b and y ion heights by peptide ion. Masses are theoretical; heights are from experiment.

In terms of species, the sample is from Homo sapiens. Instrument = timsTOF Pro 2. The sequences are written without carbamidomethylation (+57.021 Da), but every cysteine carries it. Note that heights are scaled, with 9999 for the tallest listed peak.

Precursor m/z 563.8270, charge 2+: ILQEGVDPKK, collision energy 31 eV
227.18 5292 (b2+)
355.23 6899 (b3+)
372.26 7006 (y3+)
484.28 9838 (b4+)
487.29 9999 (y4+)
541.30 9306 (b5+)
586.36 5561 (y5+)
643.38 6469 (y6+)
755.39 5561 (b7+)
772.42 7699 (y7+)
900.48 5776 (y8+)
1013.56 4812 (y9+)

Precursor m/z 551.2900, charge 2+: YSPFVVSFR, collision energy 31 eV
409.22 8861 (y3+)
495.22 5527 (b4+)
508.29 6259 (y4+)
607.36 9594 (y5+)
693.36 8534 (b6+)
754.42 7802 (y6+)
851.48 9184 (y7+)
938.51 9999 (y8+)

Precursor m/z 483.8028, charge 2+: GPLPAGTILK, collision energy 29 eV
373.28 2149 (y3+)
531.35 2693 (y5+)
602.39 2986 (y6+)
699.44 9999 (y7+)
812.52 1448 (y8+)

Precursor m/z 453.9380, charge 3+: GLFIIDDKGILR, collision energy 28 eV
351.22 5932 (y6++)
401.29 4133 (y3+)
408.73 6562 (y7++)
458.31 4353 (y4+)
465.27 9999 (y8++)
521.82 6279 (y9++)
586.40 7255 (y5+)
593.35 1514 (b11++)
595.35 6215 (y10++)
651.89 4384 (y11++)
701.43 2113 (y6+)
816.46 4763 (y7+)
902.50 1798 (b8+)
929.54 4101 (y8+)

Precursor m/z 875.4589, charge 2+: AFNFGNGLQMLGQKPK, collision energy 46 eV
333.16 9999 (b3+)
372.26 8100 (y3+)
480.22 3755 (b4+)
500.32 4209 (y4+)
557.34 5385 (y5+)
651.29 7240 (b6+)
670.42 2489 (y6+)
708.31 2895 (b7+)
801.47 4978 (y7+)
929.52 2942 (y8+)
1042.61 6108 (y9+)
1080.49 2895 (b10+)
1099.63 6967 (y10+)
1193.58 2081 (b11+)
1213.67 905 (y11+)
1270.69 5024 (y12+)
1417.76 8144 (y13+)

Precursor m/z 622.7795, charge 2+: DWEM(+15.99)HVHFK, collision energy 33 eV
431.24 7973 (y3+)
530.31 6078 (y4+)
667.37 5161 (y5+)
715.25 9999 (b5+)
814.32 4575 (b6+)
943.45 6010 (y7+)

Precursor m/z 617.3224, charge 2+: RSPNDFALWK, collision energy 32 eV
333.19 7377 (y2+)
446.28 7948 (y3+)
455.24 7211 (b4+)
570.26 7704 (b5+)
664.38 4753 (y5+)
717.33 7128 (b6+)
788.37 9672 (b7+)
901.45 9999 (b8+)
990.50 9345 (y8+)
1077.54 8852 (y9+)
1087.53 8935 (b9+)

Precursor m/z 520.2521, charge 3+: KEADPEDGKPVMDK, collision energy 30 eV
295.15 5385 (y5++)
329.18 3559 (b3+)
393.17 3466 (b7++)
393.18 1888 (y3+)
444.21 3838 (b4+)
445.23 2632 (y8++)
492.25 2632 (y4+)
541.26 2507 (b5+)
558.27 6313 (y10++)
589.30 9999 (y5+)
615.79 4211 (y11++)
651.31 4240 (y12++)
670.30 341 (b6+)
706.82 7709 (b13++)
715.83 4211 (y13++)
774.42 3003 (y7+)
785.33 1517 (b7+)
842.35 2414 (b8+)
889.44 3559 (y8+)
970.45 2106 (b9+)
1018.49 650 (y9+)
1115.54 2693 (y10+)